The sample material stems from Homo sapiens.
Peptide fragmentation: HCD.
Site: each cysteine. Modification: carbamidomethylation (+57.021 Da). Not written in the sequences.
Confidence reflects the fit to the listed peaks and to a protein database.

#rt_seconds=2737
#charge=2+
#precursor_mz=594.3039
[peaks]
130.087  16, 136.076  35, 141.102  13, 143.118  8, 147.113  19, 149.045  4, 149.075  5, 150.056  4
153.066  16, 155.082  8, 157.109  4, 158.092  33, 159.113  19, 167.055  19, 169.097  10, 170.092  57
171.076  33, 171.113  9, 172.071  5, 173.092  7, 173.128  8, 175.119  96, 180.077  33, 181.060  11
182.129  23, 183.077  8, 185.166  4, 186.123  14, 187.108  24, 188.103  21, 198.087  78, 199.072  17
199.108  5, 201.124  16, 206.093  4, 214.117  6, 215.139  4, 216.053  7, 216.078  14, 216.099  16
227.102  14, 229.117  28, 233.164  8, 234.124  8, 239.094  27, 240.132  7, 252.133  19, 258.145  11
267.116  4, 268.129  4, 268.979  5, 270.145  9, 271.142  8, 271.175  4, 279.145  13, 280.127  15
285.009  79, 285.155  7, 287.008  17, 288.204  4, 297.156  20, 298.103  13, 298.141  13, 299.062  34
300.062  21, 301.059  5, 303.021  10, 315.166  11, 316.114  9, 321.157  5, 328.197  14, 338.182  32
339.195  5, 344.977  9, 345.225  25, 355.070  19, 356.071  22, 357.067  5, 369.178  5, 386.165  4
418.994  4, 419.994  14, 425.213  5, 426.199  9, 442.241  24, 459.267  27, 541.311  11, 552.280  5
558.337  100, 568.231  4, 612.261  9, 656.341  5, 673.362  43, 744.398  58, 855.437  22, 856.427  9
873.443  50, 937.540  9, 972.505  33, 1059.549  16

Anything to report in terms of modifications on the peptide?
No.

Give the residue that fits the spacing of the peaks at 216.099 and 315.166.
The observed gap, 99.067, agrees with the residue mass of valine (V), 99.068.

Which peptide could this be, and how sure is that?
QSVEADVNGLR
Certainty: 0.99
Could also be: none

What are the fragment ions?
int(GL-CO): 143.118
y1-H2O: 157.109
y1-NH3: 158.092
int(SV-CO): 159.113
int(SV-H2O): 169.097
int(GL): 171.113
int(NG): 172.071
y1: 175.119
int(VN-CO): 186.123
int(SV): 187.108
a2: 188.103
b2-H2O: 198.087
b2-NH3: 199.072
int(VE-CO): 201.124
int(VN): 214.117
b2: 216.099
int(VE): 229.117
int(VNG): 271.142
y2-NH3: 271.175
int(NGL): 285.155
y2: 288.204
b3-H2O: 297.156
int(EAD-H2O): 298.103
b3-NH3: 298.141
b3: 315.166
int(EAD): 316.114
y3-NH3: 328.197
y3: 345.225
int(DVNG): 386.165
b4-H2O: 426.199
y4-NH3: 442.241
y4: 459.267
y5-NH3: 541.311
y5: 558.337
b6-H2O: 612.261
y6-NH3: 656.341
y6: 673.362
y7: 744.398
y8-H2O: 855.437
y8: 873.443
y9: 972.505
y10: 1059.549

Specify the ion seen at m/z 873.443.
The ion y8 accounts for m/z 873.443: the last 8 residues (EADVNGLR), charge 1+.

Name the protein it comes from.
Keratin, type I cytoskeletal 25 (KRT25, Q7Z3Z0), residues 180 to 190.

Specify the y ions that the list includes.
y1, y2, y3, y4, y5, y6, y7, y8, y9 and y10.